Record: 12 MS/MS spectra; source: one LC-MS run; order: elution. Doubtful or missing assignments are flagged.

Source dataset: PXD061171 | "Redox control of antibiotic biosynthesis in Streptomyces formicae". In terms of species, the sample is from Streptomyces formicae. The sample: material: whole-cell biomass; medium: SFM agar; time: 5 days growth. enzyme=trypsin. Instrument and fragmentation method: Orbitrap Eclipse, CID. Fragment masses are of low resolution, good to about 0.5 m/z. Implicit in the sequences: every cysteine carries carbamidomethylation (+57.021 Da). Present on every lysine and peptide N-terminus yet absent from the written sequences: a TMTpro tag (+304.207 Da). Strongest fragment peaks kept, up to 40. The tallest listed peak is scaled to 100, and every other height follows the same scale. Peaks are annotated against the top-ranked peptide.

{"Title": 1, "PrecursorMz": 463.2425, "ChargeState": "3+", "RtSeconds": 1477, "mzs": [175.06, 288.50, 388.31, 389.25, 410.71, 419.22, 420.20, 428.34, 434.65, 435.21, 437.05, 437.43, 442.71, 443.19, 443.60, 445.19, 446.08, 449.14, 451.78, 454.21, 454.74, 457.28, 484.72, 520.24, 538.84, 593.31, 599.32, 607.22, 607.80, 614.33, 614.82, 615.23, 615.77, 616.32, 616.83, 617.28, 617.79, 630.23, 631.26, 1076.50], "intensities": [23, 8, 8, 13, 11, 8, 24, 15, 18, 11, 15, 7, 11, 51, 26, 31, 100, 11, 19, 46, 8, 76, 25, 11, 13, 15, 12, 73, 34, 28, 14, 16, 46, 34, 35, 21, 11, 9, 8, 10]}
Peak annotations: y1 +R at 175.06, y3 +HH at 449.14, y4 +A at 520.24, y7^2 +RYE at 484.72, b1 +D at 420.20, b4^2 +RYE at 434.65, b6 +AH at 1076.50, b6^2 at 538.84, b7^2 +H at 607.22, parent-H2O^3 at 457.28
Shortlist:
- DRYEAHHR (99%)
Calculated mass: 1386.7077 Da
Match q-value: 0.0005

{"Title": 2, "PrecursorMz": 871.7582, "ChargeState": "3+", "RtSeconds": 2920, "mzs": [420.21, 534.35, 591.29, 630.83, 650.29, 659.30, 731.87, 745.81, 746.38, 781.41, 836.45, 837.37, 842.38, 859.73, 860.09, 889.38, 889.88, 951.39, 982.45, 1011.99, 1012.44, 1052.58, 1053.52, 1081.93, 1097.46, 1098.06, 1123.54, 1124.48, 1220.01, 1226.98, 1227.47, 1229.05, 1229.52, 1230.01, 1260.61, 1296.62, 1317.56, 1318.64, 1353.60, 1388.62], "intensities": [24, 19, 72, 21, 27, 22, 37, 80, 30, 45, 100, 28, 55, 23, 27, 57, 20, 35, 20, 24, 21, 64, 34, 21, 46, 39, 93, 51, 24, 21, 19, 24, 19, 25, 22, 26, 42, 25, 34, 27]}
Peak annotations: y6 at 650.29, y8 +GE at 836.45, y9 +D at 951.39, y10 +T at 1052.58, y11 +A at 1123.54, y12 +H at 1260.61, y12^2 at 630.83, y13 +G at 1317.56, y13^2 at 659.30, y14 +A at 1388.62, y21^2 at 1011.99, y24^2 +GGG at 1097.46, b1 +D at 420.21, b4 +GGG at 591.29, b7 +PPG at 842.38, b12 at 1296.62, b13 +G at 1353.60, b15^2 +HA at 781.41, b17^2 +TD at 889.38, b19^2 +GE at 982.45, b22^2 +GAA at 1081.93, b24^2 +YL at 1220.01, b14^2 or y15^2 at 745.81, y8 13C at 837.37, y10 13C at 1053.52, y13 13C at 1318.64
Shortlist:
- DGGGPPGPGQTAGHATDGEGAAYLR (99%)
Calculated mass: 2612.2540 Da
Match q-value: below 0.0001

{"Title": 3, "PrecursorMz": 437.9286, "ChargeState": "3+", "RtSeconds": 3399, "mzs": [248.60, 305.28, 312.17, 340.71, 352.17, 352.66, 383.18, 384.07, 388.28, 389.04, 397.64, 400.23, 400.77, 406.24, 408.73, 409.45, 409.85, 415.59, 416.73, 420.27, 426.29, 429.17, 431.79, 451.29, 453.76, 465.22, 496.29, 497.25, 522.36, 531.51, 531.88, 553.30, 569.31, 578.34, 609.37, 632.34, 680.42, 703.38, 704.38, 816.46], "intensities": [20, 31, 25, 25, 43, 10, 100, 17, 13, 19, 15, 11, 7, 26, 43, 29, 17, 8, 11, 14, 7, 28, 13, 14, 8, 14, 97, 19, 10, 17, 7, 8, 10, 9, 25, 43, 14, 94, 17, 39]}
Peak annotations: y2 +HR at 312.17, y3 +A at 383.18, y4 +L at 496.29, y4^2 at 248.60, y5 +L at 609.37, y5^2 at 305.28, y6 +A at 680.42, y6^2 at 340.71, y8^2 +PE at 453.76, b1 +T at 406.24, b3 +PE at 632.34, b4 +A at 703.38, b4^2 at 352.17, b5 +L at 816.46, b5^2 at 408.73, b6^2 +L at 465.22, b8^2 +AH at 569.31, y3 13C at 384.07, y4 13C at 497.25, b4 13C at 704.38
Shortlist:
- TPEALLAHR (99%)
Calculated mass: 1310.7631 Da
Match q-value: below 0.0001

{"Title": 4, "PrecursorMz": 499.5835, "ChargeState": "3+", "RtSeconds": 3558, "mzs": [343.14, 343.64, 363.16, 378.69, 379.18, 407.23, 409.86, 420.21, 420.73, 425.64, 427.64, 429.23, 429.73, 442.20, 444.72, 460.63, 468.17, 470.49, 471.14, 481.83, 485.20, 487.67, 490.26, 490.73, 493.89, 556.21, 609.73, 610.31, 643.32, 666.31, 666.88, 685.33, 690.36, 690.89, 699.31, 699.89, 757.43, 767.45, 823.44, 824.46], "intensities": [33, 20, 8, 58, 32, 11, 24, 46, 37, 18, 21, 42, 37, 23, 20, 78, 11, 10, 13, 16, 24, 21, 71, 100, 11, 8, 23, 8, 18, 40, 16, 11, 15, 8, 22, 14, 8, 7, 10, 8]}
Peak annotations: y3 +YFR at 485.20, y4 +A at 556.21, y5 +S at 643.32, b3^2 +YQE at 363.16, b4^2 +E at 427.64, b5^2 +S at 471.14, b1 or y3-NH3 at 468.17, parent-H2O^3 at 493.89
Shortlist:
- YQEESAYFR (90%)
Calculated mass: 1495.7268 Da
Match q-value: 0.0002

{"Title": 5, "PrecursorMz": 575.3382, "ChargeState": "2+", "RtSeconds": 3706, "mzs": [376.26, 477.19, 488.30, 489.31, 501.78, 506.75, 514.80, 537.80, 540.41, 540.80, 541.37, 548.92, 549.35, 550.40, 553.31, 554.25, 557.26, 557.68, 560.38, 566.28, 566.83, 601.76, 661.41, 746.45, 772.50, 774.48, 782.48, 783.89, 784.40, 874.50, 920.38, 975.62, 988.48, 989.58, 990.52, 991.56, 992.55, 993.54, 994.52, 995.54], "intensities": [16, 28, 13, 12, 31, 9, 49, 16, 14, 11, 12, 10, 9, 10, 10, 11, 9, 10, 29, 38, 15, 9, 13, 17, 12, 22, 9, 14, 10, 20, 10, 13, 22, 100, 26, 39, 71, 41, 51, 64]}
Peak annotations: y5 at 661.41, y6 +L at 774.48, b1 +A at 376.26, b2 +L at 489.31, b3 +A at 560.38, b4 +W at 746.45, b5 +Q at 874.50, b6 +T at 975.62, parent-H2O^2 at 566.28
Shortlist:
- ALAWQTR (99%)
Calculated mass: 1148.6627 Da
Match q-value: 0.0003

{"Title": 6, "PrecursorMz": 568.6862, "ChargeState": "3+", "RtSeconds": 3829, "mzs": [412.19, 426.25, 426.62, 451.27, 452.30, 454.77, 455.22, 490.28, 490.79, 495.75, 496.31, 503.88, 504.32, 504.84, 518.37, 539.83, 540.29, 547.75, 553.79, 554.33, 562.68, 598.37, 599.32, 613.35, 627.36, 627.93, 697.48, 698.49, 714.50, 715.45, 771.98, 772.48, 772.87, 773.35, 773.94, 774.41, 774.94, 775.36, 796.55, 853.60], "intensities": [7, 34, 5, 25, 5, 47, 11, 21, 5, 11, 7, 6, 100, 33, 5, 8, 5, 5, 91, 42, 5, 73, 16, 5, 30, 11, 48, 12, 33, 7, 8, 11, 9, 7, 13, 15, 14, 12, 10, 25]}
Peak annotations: y1 +K at 451.27, y2 +F at 598.37, y3 +V at 697.48, y4 +V at 796.55, y5 +G at 853.60, b3 +VGG at 518.37, b5 +PV at 714.50, b6^2 +H at 426.25, b7^2 +G at 454.77, b8^2 +V at 504.32, b9^2 +V at 553.79, b10^2 +F at 627.36, a3 at 490.28, y1 13C at 452.30, y2 13C at 599.32, y3 13C at 698.49, b5 13C at 715.45
Shortlist:
- VGGPVHGVVFK (99%)
Calculated mass: 1703.0380 Da
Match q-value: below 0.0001

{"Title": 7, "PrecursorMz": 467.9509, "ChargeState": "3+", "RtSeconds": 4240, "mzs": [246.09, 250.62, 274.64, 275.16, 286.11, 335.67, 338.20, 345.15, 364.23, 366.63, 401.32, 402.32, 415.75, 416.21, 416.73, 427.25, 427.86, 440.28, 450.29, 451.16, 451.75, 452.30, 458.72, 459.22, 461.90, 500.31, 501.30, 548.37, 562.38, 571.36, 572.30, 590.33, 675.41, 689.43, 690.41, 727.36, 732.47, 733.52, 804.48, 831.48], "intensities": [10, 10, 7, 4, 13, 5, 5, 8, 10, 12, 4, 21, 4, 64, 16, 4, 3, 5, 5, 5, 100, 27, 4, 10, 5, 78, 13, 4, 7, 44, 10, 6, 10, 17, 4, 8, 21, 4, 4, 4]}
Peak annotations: y4 at 500.31, y4^2 at 250.62, y5 +A at 571.36, y5^2 at 286.11, y6^2 +V at 335.67, y7 +G at 727.36, y7^2 at 364.23, b3 +LSG at 562.38, b4 +L at 675.41, b5 +G at 732.47, b5^2 at 366.63, b6 +V at 831.48, b6^2 at 416.21, b7^2 +A at 451.75, y9-H2O^2 at 440.28, y4 13C at 501.30, y5 13C at 572.30, b5 13C at 733.52
Shortlist:
- LSGLGVAPEVR (99%)
Calculated mass: 1400.8312 Da
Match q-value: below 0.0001

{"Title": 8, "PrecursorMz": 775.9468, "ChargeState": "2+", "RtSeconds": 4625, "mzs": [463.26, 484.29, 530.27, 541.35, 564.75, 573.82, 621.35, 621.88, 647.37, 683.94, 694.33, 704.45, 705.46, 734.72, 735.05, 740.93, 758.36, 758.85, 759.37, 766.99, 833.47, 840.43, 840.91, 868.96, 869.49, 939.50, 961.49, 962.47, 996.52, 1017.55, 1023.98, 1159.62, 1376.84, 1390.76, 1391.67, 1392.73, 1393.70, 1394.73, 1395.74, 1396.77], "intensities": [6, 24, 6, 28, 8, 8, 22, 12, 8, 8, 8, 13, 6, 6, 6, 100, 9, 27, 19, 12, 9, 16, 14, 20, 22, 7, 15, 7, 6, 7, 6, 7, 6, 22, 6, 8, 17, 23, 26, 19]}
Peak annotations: y9 at 1017.55, y11 +AA at 1159.62, b2 +SA at 463.26, b4 +AL at 647.37, b6 +EY at 939.50, b7 +G at 996.52, b11 at 1376.84, b5-H2O or y7-NH3 at 758.36, parent-H2O^2 at 766.99
Shortlist:
- SAALEYGPLGIR (90%)
Calculated mass: 1549.8789 Da
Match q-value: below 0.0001

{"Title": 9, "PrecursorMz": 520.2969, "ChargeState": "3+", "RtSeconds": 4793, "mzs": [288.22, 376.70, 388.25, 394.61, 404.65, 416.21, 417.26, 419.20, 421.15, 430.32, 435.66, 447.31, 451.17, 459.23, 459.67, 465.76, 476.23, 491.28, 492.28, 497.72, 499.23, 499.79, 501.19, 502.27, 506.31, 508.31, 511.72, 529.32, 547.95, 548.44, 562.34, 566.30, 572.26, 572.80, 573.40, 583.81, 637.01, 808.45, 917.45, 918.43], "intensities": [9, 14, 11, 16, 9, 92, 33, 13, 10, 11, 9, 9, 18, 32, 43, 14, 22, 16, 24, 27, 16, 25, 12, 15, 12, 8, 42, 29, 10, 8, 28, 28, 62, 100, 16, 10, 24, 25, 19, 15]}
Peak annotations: y2 +IR at 288.22, y4 +GA at 416.21, y5 +L at 529.32, y9^2 at 499.23, b3 +GAE at 562.34, b6 +PEE at 917.45, b6^2 at 459.67, b8^2 +LL at 572.80, y4 13C at 417.26
Shortlist:
- GAEPEELLGAIR (99%)
Calculated mass: 1557.8687 Da
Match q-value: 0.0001

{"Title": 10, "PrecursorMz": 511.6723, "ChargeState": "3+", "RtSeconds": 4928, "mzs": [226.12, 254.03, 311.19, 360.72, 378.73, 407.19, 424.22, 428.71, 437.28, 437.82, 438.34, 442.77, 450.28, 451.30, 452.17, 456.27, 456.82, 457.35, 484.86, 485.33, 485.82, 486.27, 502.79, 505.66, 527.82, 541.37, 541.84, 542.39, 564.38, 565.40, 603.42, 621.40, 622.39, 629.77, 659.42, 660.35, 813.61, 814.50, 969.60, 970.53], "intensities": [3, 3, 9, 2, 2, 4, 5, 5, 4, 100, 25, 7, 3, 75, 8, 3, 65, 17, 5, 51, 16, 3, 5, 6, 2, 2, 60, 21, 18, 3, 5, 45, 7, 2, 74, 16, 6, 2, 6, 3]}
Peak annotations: y1 +K at 451.30, y1^2 at 226.12, y2 +L at 564.38, y3 +G at 621.40, y3^2 at 311.19, y4^2 +V at 360.72, y6^2 +PG at 437.82, b4 at 659.42, b5^2 +P at 378.73, b6 +G at 813.61, b6^2 at 407.19, b7^2 +V at 456.82, b8 +G at 969.60, b8^2 at 485.33, b9^2 +L at 541.84, y3-H2O at 603.42, y1 13C at 452.17, y2 13C at 565.40, y3 13C at 622.39, b4 13C at 660.35, b6 13C at 814.50, b8 13C at 970.53
Shortlist:
- LAGIPGVGLK (99%)
Calculated mass: 1531.9947 Da
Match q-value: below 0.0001

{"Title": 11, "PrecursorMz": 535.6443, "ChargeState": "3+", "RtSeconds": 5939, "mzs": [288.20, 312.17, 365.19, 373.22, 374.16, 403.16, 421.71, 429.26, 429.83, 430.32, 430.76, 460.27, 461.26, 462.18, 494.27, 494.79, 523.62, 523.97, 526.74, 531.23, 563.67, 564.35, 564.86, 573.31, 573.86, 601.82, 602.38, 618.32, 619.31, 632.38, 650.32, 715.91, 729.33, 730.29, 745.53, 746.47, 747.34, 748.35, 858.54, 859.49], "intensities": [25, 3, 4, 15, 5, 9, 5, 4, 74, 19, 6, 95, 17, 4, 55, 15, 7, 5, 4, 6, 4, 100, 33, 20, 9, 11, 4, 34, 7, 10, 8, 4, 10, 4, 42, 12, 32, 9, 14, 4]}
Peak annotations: y2 +LR at 288.20, y3 +D at 403.16, y4 +G at 460.27, y5 +A at 531.23, y6 +S at 618.32, y7 +E at 747.34, b3 +VID at 632.38, b4 +L at 745.53, b4^2 at 373.22, b5 +L at 858.54, b5^2 at 429.83, b6^2 +E at 494.27, b8^2 +SA at 573.31, b11^2 +GDL at 715.91, y7-H2O at 729.33, y7-H2O^2 at 365.19, y8-H2O^2 at 421.71, b8-H2O^2 at 564.35, b10-H2O^2 at 650.32, b9^2 or y11^2 at 601.82, y4 13C at 461.26, y6 13C at 619.31, b4 13C at 746.47, y7 13C at 748.35, b5 13C at 859.49
Shortlist:
- VIDLLESAGDLR (65%)
- VLDLLESAGDLR (30%)
Leucine and isoleucine cannot be told apart here.

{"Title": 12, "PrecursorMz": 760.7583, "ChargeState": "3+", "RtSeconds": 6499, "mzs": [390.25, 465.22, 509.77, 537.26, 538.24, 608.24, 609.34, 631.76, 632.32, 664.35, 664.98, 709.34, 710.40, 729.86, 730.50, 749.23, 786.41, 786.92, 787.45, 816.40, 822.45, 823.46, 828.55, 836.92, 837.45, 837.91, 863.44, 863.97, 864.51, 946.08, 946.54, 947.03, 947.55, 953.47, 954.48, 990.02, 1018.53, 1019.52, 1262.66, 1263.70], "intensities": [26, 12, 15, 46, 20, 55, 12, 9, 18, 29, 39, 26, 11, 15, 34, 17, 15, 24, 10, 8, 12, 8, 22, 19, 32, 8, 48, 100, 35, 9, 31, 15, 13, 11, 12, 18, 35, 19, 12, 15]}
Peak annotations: y4 at 537.26, y5 +A at 608.24, y6 +T at 709.34, y7 +L at 822.45, y8 +M at 953.47, y11 +PVL at 1262.66, y11^2 at 632.32, b7 at 1018.53, b7^2 at 509.77, b10^2 +PVL at 664.35, b11^2 +M at 729.86, b12^2 +L at 786.92, b13^2 +T at 837.45, b15^2 +AF at 946.08, b16^2 +S at 990.02, b5-H2O at 816.40, b14-H2O^2 at 863.44, y3 or a1 at 390.25, y4 13C at 538.24, y5 13C at 609.34, y6 13C at 710.40, b7 13C at 1019.52
Shortlist:
- IAEESIAPVLMLTAFSQR (90%)
Calculated mass: 2279.2520 Da
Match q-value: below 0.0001